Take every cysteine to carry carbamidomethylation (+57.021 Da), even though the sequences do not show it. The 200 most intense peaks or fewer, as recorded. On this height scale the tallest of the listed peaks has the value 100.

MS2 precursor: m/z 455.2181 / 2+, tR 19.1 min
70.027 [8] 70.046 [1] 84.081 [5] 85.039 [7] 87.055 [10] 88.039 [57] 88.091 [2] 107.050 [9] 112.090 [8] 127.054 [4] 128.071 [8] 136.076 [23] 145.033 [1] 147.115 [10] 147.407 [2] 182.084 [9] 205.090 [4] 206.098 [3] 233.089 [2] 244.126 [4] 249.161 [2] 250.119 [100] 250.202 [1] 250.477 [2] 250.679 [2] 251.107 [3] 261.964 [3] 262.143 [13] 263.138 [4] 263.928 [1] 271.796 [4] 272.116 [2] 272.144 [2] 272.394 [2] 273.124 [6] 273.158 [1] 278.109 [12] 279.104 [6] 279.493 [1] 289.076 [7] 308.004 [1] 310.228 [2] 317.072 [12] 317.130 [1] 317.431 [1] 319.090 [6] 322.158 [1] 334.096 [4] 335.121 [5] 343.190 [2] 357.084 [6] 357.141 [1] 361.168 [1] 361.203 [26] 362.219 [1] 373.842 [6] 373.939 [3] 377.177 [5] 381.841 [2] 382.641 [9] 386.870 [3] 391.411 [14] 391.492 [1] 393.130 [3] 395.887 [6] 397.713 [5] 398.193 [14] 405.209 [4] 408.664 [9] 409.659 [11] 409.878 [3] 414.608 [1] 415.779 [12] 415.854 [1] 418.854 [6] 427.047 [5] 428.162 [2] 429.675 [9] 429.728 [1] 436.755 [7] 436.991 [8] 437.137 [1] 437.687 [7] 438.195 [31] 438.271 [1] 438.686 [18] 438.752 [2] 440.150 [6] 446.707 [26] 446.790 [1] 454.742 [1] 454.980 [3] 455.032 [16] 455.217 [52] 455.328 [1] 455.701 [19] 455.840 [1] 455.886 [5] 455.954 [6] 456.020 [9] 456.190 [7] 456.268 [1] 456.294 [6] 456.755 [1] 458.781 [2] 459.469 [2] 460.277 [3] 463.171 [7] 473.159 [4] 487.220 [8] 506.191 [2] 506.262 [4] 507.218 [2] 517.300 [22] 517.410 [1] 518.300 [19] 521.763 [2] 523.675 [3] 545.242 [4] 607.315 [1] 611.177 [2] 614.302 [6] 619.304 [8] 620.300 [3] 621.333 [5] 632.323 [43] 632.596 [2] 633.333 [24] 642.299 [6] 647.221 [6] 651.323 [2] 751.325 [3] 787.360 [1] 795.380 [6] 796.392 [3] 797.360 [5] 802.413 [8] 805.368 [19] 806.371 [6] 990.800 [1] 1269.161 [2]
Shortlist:
1. NYDGVVDK (very strong, 99%)
PTMs: none; Calculated monoisotopic mass: 908.4240 Da; Mass error: -2.5 ppm; Explained intensity: 42%; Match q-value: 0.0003; Protein: Halocyanin (petE, I3R6L5); Species: Haloferax mediterranei; Precursor neutral mass: 908.422 Da; Stretches of unproven order: none
Ion assignments: 250.119 [a(2)], 88.039 [imm D], 455.217 [precursor²⁺], 632.323 [y(6)], 446.707 [precursor-NH3²⁺], 361.203 [y(3)], 136.076 [imm Y], 517.300 [y(5)], 398.193 [y(7)²⁺], 262.143 [y(2)], 278.109 [b(2)], 87.055 [a(1)], 147.115 [y(1)], 795.380 [y(7)], 614.302 [y(6)-H2O], 84.081 [imm K-NH3], 244.126 [y(2)-H2O], 460.277 [y(4)], 343.190 [y(3)-H2O]

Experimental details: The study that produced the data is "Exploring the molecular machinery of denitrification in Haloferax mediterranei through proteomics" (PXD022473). Sample: Haloferax mediterranei ATCC 33500. Sample details: strain: R-4 (ATCC 33500); material: membrane fraction (detergent micelles); genotype: wild type; treatment: anaerobic with 50 mM nitrate (denitrifying); time: 6 days anaerobic incubation; medium: 20% salt water with 0.5% yeast extract; extract: Triton X-100 solubilised membrane proteins; method: reversed-phase peptide LC, positive ESI QTOF, Auto MS/MS. The proteins had been digested by trypsin. Fragmentation by CID.